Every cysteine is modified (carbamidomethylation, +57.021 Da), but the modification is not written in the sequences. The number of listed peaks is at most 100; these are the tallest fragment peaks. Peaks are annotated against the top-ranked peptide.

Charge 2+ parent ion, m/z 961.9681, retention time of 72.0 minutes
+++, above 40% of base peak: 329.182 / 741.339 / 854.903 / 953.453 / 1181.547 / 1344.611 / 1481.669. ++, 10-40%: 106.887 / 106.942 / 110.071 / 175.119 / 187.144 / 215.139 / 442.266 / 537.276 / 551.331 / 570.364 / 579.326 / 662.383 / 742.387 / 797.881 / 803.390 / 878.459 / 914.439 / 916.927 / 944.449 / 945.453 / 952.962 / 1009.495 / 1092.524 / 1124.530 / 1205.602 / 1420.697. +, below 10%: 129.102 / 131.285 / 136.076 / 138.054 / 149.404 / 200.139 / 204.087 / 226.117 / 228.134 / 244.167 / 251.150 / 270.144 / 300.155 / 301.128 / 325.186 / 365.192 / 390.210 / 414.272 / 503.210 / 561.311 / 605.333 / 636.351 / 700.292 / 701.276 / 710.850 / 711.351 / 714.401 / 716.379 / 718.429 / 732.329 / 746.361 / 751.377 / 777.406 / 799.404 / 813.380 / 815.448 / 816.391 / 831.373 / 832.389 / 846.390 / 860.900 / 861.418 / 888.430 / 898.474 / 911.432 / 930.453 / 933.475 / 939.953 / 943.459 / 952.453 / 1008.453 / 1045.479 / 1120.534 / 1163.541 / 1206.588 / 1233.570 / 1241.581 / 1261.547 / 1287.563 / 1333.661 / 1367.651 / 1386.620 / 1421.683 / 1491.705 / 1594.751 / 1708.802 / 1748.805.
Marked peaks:
175.119  y1 +R
662.383  y6
777.406  y7 +D
878.459  y8 +T
1009.495  y9 +M
1124.530  y10 +D
1181.547  y11 +G
1344.611  y12 +Y
1481.669  y13 +H
741.339  y13++
1594.751  y14 +L
797.881  y14++
1708.802  y15 +N
854.903  y15++
215.139  b2 +TI
329.182  b3 +N
442.266  b4 +L
579.326  b5 +H
742.387  b6 +Y
799.404  b7 +G
914.439  b8 +D
1045.479  b9 +M
1261.547  b11 +TD
1748.805  b16
1163.541  y11-H2O
732.329  y13-H2O++
846.390  y15-NH3++
561.311  b5-H2O
187.144  a2
414.272  a4
551.331  a5
952.962  precursor-H2O++
953.453  precursor-NH3++
200.139  int. IN-CO
228.134  int. IN
251.150  int. LH
301.128  int. HY
365.192  int. NLH
110.071  imm. H
136.076  imm. Y
Putative peptide: TINLHYGDMTDSSSLIR, probability 99%
Chemical formula: C81H131N23O29S | Theoretical neutral mass: 1921.9204 Da | Intensity explained: 64% | Bonds covered: 11 of 16 | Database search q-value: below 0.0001 | Neutral mass: 1921.922 Da | Order taken from the database: T1-I2, S12-I16

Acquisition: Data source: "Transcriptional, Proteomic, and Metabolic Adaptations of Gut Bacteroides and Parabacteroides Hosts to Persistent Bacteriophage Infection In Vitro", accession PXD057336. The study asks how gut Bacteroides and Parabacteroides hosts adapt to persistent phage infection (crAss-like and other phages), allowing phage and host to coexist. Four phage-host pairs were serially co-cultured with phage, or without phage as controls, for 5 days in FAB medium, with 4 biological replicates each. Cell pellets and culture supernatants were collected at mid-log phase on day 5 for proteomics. Proteins were proteolysed with trypsin. Instrument and fragmentation method: Orbitrap Exploris 480, HCD.